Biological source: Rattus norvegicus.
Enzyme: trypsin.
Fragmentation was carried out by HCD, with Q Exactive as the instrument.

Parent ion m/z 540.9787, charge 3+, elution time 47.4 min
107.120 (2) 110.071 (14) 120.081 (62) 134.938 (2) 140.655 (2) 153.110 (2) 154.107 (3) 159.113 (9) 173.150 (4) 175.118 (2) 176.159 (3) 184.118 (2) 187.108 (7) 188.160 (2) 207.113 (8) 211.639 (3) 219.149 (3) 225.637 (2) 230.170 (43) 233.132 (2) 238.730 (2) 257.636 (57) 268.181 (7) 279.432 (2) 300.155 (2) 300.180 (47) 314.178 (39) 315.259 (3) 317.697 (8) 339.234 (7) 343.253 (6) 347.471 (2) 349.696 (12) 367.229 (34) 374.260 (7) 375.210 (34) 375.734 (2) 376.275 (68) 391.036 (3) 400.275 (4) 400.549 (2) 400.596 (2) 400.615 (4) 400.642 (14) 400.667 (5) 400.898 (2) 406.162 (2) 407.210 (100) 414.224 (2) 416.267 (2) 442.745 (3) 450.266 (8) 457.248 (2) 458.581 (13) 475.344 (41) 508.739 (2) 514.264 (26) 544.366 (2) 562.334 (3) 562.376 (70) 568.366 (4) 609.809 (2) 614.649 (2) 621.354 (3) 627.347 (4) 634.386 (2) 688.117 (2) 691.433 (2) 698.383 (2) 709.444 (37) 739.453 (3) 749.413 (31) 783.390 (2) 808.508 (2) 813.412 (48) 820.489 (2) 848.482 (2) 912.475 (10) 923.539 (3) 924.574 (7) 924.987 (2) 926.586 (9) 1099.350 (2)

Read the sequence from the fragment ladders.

Precursor m/z 540.9787, charge 3+, neutral mass 1619.914 Da.

y ladder, read from the C-terminal end, beginning with water plus a proton (19.018):
y1 376.275: +357.257 = K(+229.16)
y2 475.344: +99.069 = V
y3 562.376: +87.032 = S
y4 709.444: +147.068 = F
y5 808.508: +99.064 = V
y6 923.539: +115.031 = D
From the final y ion to the whole peptide (MH+): 697.38 = an open gap

The b ladder begins at 1.007 (a proton) and is read from the N-terminus:
b1 367.229: +366.222 = H with the terminal +229.16
b2 514.264: +147.035 = M(+15.99)
b3 627.347: +113.083 = L/I
b4 698.383: +71.036 = A
b5 813.412: +115.029 = D
b6 912.475: +99.063 = V

The matched peptide reads (tmt)-HM(ox)LADVFSVK(tmt) and has a calculated mass of 1619.911 Da. Note that the steps do not separate L from I.

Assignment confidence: 99%
Fragment annotation:
407.210: b5++
562.376: y3
376.275: y1
120.081: immonium F
257.636: b2++
813.412: b5
230.170: intact tag
475.344: y2
314.178: b3++
709.444: y4
367.229: b1
749.413: b5-CH4SO
514.264: b2
110.071: immonium H
349.696: b4++
912.475: b6
159.113: internal-SV-CO
450.266: b2-CH4SO
339.234: a1
187.108: internal-SV
627.347: b3
923.539: y6
691.433: y4-H2O
848.482: b6-CH4SO
698.383: b4
544.366: y3-H2O
634.386: b4-CH4SO
808.508: y5
184.118: b1++
300.155: internal-LAD